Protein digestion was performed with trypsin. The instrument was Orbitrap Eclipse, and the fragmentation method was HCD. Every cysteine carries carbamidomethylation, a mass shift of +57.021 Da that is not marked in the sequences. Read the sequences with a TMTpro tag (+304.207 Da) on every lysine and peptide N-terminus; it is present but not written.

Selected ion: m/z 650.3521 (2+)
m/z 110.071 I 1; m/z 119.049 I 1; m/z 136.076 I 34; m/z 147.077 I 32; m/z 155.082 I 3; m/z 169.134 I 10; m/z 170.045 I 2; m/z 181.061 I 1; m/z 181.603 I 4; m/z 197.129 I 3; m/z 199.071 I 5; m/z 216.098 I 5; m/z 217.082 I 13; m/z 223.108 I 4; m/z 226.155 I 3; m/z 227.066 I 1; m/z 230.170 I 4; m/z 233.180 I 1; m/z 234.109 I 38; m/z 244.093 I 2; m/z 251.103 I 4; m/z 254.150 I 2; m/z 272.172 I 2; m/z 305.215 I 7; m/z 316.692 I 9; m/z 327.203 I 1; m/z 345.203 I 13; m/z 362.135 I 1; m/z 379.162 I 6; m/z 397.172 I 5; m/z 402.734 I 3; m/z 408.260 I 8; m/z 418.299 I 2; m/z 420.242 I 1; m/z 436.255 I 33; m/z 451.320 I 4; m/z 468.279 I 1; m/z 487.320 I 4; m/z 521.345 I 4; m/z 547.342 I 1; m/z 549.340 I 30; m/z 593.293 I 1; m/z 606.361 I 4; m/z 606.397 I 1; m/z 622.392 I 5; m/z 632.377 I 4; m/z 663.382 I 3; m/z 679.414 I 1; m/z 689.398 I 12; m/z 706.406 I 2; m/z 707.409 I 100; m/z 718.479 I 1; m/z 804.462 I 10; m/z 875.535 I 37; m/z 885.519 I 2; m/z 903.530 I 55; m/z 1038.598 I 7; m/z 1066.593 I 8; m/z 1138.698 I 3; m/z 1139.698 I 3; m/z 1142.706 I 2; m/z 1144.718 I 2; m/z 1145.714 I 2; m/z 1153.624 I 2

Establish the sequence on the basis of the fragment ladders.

At charge 2+, a precursor m/z of 650.3521 gives a neutral mass of 1298.690 Da.

Beginning at water plus a proton (19.018), read the y ions from the C-terminus:
y1 147.077: +128.059 = Q
y2 234.109: +87.032 = S
y3 397.172: +163.063 = Y
y5 593.293: +196.121 = a gap that fits P + V (order open)
Last y ion to whole peptide (MH+): 706.40 = a gap (residues unknown)

b series, N-terminal residue first, counted from a proton (1.007):
b1 436.255: +435.248 = M with the terminal +304.21
b2 549.340: +113.085 = L/I
b4 707.409: +158.069 = a gap that fits A + S, or G + T (order open)
b5 804.462: +97.053 = P
b6 903.530: +99.068 = V
b7 1066.593: +163.063 = Y
b8 1153.624: +87.031 = S
Between the last b ion and the whole peptide (MH+ - H2O): 128.06 = Q

From these steps alone: ML[158.069]PVYSQ. L stands for leucine or isoleucine, which have the same mass.

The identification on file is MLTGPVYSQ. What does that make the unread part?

Gap 158.069 -> TG (158.069)
Calculated mass 1298.687 Da; observed 1298.690 Da.

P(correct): 99%
Annotation: b4 at 707.409 | b6 at 903.530 | y2 at 234.109 | a6 at 875.535 | imm. Y at 136.076 | b1 at 436.255 | y1 at 147.077 | b2 at 549.340 | y2-NH3 at 217.082 | b4-H2O at 689.398 | b5 at 804.462 | internal PV-CO at 169.134 | b7 at 1066.593 | a1 at 408.260 | a7 at 1038.598 | whole tag at 305.215 | y3-H2O at 379.162 | y2-H2O at 216.098 | y3 at 397.172 | a3 at 622.392 | a2 at 521.345 | internal YS at 251.103 | b3-H2O at 632.377 | internal YS-CO at 223.108 | internal GP at 155.082 | internal PV at 197.129 | internal GPV at 254.150 | b8 at 1153.624 | b6-H2O at 885.519 | a4 at 679.414 | y5 at 593.293